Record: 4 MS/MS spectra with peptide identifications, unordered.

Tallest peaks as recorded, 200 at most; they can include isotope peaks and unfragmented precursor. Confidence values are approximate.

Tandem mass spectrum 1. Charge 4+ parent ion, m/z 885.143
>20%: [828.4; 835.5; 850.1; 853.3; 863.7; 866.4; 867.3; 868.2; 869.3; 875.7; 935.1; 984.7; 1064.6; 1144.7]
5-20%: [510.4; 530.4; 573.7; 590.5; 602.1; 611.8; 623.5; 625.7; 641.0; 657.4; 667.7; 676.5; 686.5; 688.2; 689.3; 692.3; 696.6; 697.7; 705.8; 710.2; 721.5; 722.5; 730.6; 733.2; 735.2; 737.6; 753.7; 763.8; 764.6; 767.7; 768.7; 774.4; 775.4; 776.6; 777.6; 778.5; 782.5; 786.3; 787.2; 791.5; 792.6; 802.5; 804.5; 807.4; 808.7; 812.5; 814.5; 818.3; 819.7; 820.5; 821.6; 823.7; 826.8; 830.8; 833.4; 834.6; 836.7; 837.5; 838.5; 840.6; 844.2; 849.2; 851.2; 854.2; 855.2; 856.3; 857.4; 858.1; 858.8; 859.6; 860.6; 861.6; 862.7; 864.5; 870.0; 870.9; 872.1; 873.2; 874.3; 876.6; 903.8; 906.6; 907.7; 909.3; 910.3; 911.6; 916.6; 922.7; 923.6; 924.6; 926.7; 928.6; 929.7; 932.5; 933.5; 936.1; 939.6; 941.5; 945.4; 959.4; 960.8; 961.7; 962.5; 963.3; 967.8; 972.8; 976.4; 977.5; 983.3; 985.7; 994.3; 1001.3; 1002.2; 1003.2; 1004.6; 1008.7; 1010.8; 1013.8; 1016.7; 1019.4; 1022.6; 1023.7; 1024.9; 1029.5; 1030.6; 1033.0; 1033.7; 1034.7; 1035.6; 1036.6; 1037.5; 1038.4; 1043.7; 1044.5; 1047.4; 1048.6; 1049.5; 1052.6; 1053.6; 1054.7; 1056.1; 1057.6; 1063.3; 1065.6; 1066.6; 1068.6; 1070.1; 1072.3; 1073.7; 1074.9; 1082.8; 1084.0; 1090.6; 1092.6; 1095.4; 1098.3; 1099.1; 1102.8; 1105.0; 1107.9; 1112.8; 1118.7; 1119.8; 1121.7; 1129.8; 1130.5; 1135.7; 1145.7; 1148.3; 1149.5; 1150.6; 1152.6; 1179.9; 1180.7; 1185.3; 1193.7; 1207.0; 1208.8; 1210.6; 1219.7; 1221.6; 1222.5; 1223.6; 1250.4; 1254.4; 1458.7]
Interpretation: GFC[Carbamidomethyl]HLYSGQEAC[Carbamidomethyl]C[Carbamidomethyl]VGM[Oxidation]EAAITRDDAVITAYR - 99%
Formula: C148H229N43O50S4; Calculated mass: 3536.5581 Da; Backbone bonds with an ion: 7 of 30; Residues the ladder does not order: G1-A11, M16-E17, A18-V26, I27-R31
Matched peaks: b10 2+ or y10 2+ = 590.5; y5 = 623.5; b14 2+ = 835.5; b15 2+ = 863.7; y16 2+ = 906.6; y17 2+ = 935.1; y18 2+ = 984.7; b17 2+ = 1002.2; y19 2+ = 1064.6; y20 2+ = 1144.7

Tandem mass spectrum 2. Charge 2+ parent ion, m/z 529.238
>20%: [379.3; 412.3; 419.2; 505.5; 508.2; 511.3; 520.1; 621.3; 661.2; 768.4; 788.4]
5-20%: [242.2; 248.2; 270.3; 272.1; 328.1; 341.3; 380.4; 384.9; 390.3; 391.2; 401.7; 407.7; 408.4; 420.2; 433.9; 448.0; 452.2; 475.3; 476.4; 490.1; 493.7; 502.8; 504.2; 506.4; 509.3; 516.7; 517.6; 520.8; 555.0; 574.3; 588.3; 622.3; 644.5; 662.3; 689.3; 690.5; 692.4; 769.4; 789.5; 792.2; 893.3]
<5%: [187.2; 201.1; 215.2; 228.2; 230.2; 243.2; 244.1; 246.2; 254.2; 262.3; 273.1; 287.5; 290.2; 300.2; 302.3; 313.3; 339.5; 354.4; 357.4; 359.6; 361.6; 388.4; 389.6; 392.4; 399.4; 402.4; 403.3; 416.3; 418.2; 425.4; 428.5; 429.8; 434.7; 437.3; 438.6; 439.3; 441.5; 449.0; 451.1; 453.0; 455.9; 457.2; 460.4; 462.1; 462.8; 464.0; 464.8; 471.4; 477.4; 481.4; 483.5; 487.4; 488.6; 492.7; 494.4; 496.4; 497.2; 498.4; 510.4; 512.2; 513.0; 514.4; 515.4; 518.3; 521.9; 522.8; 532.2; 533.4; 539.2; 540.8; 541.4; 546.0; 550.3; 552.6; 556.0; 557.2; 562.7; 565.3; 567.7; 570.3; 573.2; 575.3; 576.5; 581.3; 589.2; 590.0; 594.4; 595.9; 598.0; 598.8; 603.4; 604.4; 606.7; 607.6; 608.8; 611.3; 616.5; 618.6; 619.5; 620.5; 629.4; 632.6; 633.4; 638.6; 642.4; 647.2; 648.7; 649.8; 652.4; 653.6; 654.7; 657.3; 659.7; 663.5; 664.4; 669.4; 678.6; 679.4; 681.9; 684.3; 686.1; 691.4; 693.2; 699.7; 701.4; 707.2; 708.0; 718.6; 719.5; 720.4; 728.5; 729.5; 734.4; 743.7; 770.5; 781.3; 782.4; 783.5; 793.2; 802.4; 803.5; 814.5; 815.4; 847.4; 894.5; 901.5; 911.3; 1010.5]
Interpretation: EC[Carbamidomethyl]FLEMTK - 99%
Formula: C45H72N10O15S2; Calculated mass: 1056.4620 Da; Backbone bonds with an ion: 5 of 7; Residues the ladder does not order: E1-C2, T7-K8
Matched peaks: y2-H2O = 230.2; y2 = 248.2; b2-H2O = 272.1; b2 = 290.2; y3 = 379.3; y3 isotope = 380.4; b3-H2O = 419.2; b3-H2O isotope = 420.2; y4 = 508.2; y4 isotope = 509.3; precursor-H2O 2+ = 520.1; b4 = 550.3; y5 = 621.3; y5 isotope = 622.3; b5-H2O = 661.2; b5-H2O isotope = 662.3; b5 = 679.4; y6 = 768.4; y6 isotope = 769.4; b7-H2O = 893.3

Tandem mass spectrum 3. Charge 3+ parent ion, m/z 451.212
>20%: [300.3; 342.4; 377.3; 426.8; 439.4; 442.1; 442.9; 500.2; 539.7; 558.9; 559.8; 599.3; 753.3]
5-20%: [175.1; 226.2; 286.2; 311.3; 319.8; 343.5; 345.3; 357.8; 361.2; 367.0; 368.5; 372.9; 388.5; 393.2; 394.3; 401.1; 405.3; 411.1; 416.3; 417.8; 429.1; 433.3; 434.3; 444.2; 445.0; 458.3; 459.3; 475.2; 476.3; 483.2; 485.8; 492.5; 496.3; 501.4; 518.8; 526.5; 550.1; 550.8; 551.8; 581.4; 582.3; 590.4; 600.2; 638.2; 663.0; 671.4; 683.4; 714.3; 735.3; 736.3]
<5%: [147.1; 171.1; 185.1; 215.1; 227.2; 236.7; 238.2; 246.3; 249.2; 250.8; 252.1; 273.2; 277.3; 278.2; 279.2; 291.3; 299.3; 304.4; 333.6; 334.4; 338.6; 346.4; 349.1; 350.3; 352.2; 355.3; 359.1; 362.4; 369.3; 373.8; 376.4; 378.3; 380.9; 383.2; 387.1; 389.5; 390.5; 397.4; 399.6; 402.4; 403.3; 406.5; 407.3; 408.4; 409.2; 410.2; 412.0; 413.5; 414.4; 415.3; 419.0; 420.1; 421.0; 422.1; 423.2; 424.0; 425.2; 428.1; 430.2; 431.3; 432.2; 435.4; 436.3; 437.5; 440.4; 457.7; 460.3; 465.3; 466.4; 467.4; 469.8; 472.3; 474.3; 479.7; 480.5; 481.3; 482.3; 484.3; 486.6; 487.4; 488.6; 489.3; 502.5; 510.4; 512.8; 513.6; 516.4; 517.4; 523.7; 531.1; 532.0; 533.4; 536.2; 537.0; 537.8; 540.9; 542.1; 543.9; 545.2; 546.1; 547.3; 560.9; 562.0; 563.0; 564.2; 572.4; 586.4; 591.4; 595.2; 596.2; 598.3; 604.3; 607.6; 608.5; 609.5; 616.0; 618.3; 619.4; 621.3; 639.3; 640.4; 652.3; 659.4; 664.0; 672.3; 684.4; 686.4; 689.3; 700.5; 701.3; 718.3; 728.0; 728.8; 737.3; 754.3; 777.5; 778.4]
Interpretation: GSQQVVDYNGER - 99%
Formula: C55H86N18O22; Calculated mass: 1350.6164 Da; Backbone bonds with an ion: 7 of 11; Residues the ladder does not order: G1-Q4, G10-E11
Matched peaks: y1 = 175.1; b6 2+ = 300.3; y5 2+ = 319.8; b7 2+ = 357.8; y3 = 361.2; y3 isotope = 362.4; y6 2+ = 377.3; b4 = 401.1; y7-H2O 2+ = 417.8; y7 2+ = 426.8; b8 2+ = 439.4; y4 = 475.2; b5 = 500.2; b5 isotope = 501.4; b6 = 599.3; b6 isotope = 600.2; y5 = 638.2; y5 isotope = 639.3; b7 = 714.3; y6-NH3 = 736.3; y6-NH3 isotope = 737.3; y6 = 753.3; y6 isotope = 754.3

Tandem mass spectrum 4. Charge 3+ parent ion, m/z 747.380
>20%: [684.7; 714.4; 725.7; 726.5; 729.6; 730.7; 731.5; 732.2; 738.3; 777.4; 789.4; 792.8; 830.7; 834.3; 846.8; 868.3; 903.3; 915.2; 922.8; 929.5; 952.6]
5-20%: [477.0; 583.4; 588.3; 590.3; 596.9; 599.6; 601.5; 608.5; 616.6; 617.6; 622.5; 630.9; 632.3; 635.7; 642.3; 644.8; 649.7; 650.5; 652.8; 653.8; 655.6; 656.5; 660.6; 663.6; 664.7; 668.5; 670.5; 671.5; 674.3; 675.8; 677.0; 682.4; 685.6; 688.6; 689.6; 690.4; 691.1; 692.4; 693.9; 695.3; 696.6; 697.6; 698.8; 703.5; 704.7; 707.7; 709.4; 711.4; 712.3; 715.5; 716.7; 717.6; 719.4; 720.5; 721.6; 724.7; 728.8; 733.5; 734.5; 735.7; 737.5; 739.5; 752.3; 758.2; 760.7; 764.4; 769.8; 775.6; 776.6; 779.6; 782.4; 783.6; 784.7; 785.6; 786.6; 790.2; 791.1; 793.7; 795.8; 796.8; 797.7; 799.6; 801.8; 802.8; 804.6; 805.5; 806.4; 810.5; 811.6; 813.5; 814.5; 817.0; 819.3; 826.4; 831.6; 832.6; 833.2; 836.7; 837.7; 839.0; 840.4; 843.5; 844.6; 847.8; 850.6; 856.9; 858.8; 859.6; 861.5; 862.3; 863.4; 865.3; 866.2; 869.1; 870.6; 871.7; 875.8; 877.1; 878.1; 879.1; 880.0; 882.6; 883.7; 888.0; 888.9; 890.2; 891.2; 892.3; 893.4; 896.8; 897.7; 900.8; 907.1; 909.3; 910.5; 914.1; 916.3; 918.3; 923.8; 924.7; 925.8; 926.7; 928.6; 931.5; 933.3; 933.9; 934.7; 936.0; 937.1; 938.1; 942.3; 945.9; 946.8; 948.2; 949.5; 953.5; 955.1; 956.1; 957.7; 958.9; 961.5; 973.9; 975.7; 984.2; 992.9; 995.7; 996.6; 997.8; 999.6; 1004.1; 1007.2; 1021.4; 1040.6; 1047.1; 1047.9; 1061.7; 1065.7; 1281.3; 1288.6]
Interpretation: AC[Carbamidomethyl]FPGVGTAAGWLYPIGEFVK - 90%
Formula: C107H154N24O27S; Calculated mass: 2239.1136 Da; Backbone bonds with an ion: 8 of 20; Residues the ladder does not order: A1-F3, P4-V6, G7-T8, A10-W12, I16-K21
Matched peaks: b6 = 632.3; y6 = 692.4; y13 2+ = 725.7; y7 = 789.4; b9 = 861.5; y18 2+ = 931.5; y8 = 952.6; y8 isotope = 953.5; y9 = 1065.7; b13 = 1288.6

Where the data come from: This sample is of Magallana gigas origin. Digested with trypsin. Fragment tolerance: 0.5 m/z.